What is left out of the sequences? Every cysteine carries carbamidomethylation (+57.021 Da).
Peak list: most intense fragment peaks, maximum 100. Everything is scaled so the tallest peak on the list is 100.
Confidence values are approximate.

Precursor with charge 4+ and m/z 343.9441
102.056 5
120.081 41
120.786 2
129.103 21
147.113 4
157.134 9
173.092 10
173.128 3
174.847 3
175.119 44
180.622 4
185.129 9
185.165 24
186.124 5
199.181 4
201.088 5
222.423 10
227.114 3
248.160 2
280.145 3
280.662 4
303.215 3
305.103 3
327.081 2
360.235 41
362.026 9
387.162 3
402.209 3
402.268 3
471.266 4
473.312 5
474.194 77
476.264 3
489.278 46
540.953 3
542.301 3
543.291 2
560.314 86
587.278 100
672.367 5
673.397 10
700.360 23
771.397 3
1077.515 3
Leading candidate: LSRDDLLAEGKR
Certainty: 99%
Formula: C57H101N19O20; Error: +0.2 ppm; Bonds covered: 7 of 11; Taxon: Verticillium dahliae; Measured neutral mass: 1371.747 Da
Annotation: b5 at 587.278; y5 at 560.314; SRDD internal at 474.194; y4 at 489.278; y1 at 175.119; y3 at 360.235; b6 at 700.360; AE-CO internal at 173.092; y6 at 673.397; LA internal at 185.129; LA-CO internal at 157.134; GK internal at 186.124; immonium E at 102.056; AE internal at 201.088; a6 at 672.367; y3^2+ at 180.622; y4-H2O at 471.266; y5^2+ at 280.662; y2 at 303.215; a2 at 173.128; y5-H2O at 542.301; RDD internal at 387.162; y5-NH3 at 543.291

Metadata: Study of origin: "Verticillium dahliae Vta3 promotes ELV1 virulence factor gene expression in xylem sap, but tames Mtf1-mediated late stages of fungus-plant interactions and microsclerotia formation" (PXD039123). Material from Verticillium dahliae JR2 was analysed. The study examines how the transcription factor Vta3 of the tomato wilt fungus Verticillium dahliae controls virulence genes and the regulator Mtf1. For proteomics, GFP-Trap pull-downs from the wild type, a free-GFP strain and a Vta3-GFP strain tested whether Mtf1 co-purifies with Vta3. Sample conditions: strain: JR2; material: mycelium; medium: potato dextrose medium; time: 5 days growth; extract: GFP-Trap pull-down eluate. The proteins underwent trypsin digestion. Analysis was carried out on Q Exactive HF. The peak lists were processed by MaxQuant, which moves fragments of known charge to their 1+ m/z.